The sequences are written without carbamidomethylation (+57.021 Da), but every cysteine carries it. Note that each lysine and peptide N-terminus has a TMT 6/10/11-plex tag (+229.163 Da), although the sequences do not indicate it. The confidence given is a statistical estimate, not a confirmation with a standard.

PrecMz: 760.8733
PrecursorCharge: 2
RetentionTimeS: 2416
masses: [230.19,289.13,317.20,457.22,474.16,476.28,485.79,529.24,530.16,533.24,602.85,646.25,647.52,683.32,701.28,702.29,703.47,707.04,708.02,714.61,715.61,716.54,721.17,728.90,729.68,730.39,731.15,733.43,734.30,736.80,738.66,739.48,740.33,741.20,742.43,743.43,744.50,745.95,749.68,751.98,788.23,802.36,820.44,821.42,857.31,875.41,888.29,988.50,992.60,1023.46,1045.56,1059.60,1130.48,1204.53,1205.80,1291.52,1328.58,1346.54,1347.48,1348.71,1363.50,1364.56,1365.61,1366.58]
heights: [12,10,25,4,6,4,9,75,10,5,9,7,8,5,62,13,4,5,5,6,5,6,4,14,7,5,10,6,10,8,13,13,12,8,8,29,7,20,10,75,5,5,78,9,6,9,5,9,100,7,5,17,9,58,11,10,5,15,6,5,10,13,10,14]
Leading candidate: SPDGDSSLAASER
P(correct): 0.99
Modifications: only the fixed ones | Formula: C58[13C]4H102N17[15N]O26 | Monoisotopic mass: 1519.7317 Da | Explained intensity: 65% | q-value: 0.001 | Protein's organism: Homo sapiens | Residues whose order the peaks leave open: P2-D3, G4-D5, S11-E12
Fragment ions:
289.13	a1
317.20	b1
529.24	b3
530.16	b3 M+1
533.24	y5
602.85	y12^2+
646.25	y6
683.32	b5-H2O
701.28	b5
702.29	b5 M+1
733.43	y7
751.98	precursor-H2O^2+
788.23	b6
802.36	y8-H2O
820.44	y8
821.42	y8 M+1
857.31	b7-H2O
875.41	b7
988.50	b8
992.60	y10
1059.60	b9
1130.48	b10
1204.53	y12
1328.58	b12-H2O
1346.54	b12
1347.48	b12 M+1

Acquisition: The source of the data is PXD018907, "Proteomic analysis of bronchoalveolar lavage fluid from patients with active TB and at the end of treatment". The biological material was derived from Homo sapiens. Sample details: material: bronchoalveolar lavage fluid supernatant; mixed groups: active TB pretreatment and end of treatment in one TMT set; extract: albumin and IgG depleted, C18 StageTip fractionated peptides; fraction: fraction 1. Enzyme: trypsin. The spectra come from Orbitrap Fusion Lumos, and fragmentation was by CID. Fragment tolerance: 0.5 m/z.